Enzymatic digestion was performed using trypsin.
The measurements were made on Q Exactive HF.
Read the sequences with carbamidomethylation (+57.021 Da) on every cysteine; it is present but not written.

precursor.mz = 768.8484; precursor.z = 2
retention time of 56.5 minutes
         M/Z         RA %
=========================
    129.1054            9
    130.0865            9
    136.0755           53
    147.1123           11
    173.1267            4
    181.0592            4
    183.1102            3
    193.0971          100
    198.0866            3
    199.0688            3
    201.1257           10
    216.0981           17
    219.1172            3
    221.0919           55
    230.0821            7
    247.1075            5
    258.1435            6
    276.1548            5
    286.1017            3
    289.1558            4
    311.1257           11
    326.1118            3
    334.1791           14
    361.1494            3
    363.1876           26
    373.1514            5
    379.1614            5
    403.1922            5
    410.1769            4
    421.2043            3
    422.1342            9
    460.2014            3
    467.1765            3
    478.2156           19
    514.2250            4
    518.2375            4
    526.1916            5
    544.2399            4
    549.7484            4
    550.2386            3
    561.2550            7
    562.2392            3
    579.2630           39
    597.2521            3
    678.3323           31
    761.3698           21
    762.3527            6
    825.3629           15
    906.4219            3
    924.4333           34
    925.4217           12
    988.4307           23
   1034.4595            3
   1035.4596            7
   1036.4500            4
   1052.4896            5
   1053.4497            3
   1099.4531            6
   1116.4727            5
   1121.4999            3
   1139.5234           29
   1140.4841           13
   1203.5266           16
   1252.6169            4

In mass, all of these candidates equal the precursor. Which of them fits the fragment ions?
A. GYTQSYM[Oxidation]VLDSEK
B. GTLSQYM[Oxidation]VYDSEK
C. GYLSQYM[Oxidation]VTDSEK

GYLSQYM[Oxidation]VTDSEK, choice C. Looking at matched b and y ions, we get 5 for A, 4 for B and 13 for C.

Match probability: 99%
Fragment ions: y1-NH3 = 130.0865 | imm Y = 136.0755 | y1 = 147.1123 | a2 = 193.0971 | int SQ-H2O = 198.0866 | int SQ = 216.0981 | b2 = 221.0919 | y2-H2O = 258.1435 | y2 = 276.1548 | b3 = 334.1791 | int SQY-H2O = 361.1494 | y3 = 363.1876 | int SQY = 379.1614 | b4-H2O = 403.1922 | int YM[Oxidation]V = 410.1769 | b4 = 421.2043 | y4-H2O = 460.2014 | y4 = 478.2156 | y9-H2O(2+) = 549.7484 | y9-NH3(2+) = 550.2386 | y5-H2O = 561.2550 | y5-NH3 = 562.2392 | y5 = 579.2630 | y6 = 678.3323 | y7-CH4SO = 761.3698 | y7 = 825.3629 | y8-CH4SO = 924.4333 | y8 = 988.4307 | y9-CH4SO = 1052.4896 | y9-NH3 = 1099.4531 | y9 = 1116.4727 | y10-CH4SO = 1139.5234 | y10 = 1203.5266